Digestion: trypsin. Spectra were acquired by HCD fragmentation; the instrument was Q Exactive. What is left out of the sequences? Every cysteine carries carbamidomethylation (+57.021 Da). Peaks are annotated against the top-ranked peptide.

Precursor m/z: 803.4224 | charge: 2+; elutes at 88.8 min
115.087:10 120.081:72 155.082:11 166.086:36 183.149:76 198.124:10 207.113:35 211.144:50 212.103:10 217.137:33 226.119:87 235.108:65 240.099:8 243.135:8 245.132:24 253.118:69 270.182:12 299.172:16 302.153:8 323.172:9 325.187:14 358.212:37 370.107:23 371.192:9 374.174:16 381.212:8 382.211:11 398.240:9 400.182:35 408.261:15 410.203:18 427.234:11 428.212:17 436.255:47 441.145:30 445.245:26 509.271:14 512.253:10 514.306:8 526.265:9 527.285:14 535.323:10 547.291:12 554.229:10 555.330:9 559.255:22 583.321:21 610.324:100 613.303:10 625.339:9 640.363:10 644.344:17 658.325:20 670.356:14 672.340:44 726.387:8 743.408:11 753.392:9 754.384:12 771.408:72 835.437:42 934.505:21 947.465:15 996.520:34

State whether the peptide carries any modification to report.
Modifications to report: none.

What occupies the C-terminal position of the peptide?
Phenylalanine, i.e. F.

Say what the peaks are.
166.09	y1 +F
253.12	y2 +S
610.32	y5 +PIF
835.44	y7 +PQ
934.51	y8 +V
245.13	b2 +MI
374.17	b3 +E
559.26	b5 +QG
672.34	b6 +L
771.41	b7 +V
996.52	b9 +PQ
235.11	y2-H2O
753.39	b7-H2O
754.38	b7-NH3
217.14	a2
644.34	a6
743.41	a7
183.15	PI-CO internal
198.12	PQ-CO internal
211.14	PI internal
226.12	PQ internal
243.14	IE internal
270.18	GLV internal
299.17	QGL internal
323.17	PQP internal
325.19	VPQ internal
358.21	PIF internal
371.19	IEQ internal
398.24	QGLV internal
428.21	IEQG internal
436.26	PQPI internal
445.25	PIFS internal
583.32	PQPIF internal
670.36	PQPIFS internal
120.08	immonium F

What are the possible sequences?
MIEQGLVPQPIFSF
Estimated confidence: 99%

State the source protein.
Peptidase A1 domain-containing protein (PSYICH_LOCUS2317, A0A9P0CCU8), residues 194 to 207.